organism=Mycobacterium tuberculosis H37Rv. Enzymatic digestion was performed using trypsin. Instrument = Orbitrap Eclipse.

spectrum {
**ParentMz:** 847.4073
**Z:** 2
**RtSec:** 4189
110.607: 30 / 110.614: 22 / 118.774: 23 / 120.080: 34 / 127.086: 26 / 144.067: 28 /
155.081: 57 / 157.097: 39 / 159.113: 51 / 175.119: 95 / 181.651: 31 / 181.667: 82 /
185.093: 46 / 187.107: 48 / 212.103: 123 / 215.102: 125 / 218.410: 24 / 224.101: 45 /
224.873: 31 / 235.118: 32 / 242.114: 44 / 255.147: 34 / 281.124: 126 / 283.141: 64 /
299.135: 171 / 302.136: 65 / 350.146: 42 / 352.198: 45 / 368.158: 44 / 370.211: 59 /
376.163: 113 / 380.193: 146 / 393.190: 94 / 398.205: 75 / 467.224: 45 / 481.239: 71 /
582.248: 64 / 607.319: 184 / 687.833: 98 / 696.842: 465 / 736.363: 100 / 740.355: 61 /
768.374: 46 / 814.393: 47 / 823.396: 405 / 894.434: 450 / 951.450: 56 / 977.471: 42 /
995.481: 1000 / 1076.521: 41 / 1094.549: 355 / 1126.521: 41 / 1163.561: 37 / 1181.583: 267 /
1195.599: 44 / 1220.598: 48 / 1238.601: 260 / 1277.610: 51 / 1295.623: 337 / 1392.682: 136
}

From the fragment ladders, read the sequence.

The precursor, m/z 847.4073 with charge state 2+, has neutral mass 1692.800 Da.

The y-ion series, read from the C-terminus, with a start of 19.018 (water plus a proton):
y1 175.119: +156.101 = R
y 393.190: +218.071 = tentatively A + M(+15.99), or M + S, order unknown
y 607.319: +214.129 = tentatively L/I + T, order unknown
y 736.363: +129.044 = E
y 823.396: +87.033 = S
y 894.434: +71.038 = A
y 995.481: +101.047 = T
y 1094.549: +99.068 = V
y 1181.583: +87.034 = S
y 1238.601: +57.018 = G
y 1295.623: +57.022 = G
y 1392.682: +97.059 = P
From the final y ion to the full peptide (MH+): 301.13 = tentatively D + W, order unknown

Reading from the N-terminal end, the b series starts at a proton (1.007):
b2 215.102: +214.095 = tentatively D + V, order unknown
b3 302.136: +87.034 = S

Together the steps give [214.095]SPGGSVTASE[214.129][218.071]R, with each open stretch written as its mass.

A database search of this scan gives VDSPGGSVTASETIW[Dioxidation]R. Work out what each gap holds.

VD accounts for the 214.095 gap (calc. 214.095).
TI accounts for the 214.129 gap (calc. 214.132).
W[Dioxidation] accounts for the 218.071 gap (calc. 218.069).
Peptide mass: 1692.795 Da (calculated).

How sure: 0.90
Ions assigned: 995.481 [y8], 696.842 [y13^2], 894.434 [y7], 823.396 [y6], 1094.549 [y9], 1295.623 [y12], 1181.583 [y10], 1238.601 [y11], 607.319 [y4], 299.135 [int(SPGG)], 1392.682 [y13], 215.102 [b2], 212.103 [int(PGG)], 376.163 [y2-NH3], 736.363 [y5], 687.833 [y13-H2O^2], 175.119 [y1], 393.190 [y2], 398.205 [int(PGGSV)], 302.136 [b3], 582.248 [b7-H2O], 740.355 [y14^2], 155.081 [int(PG)], 1277.610 [y12-H2O], 187.107 [a2], 1220.598 [y11-H2O], 185.093 [int(SP)], 224.101 [int(SPG-H2O)], 242.114 [int(SPG)], 977.471 [y8-H2O], 157.097 [int(SP-CO)], 1163.561 [y10-H2O], 127.086 [int(PG-CO)]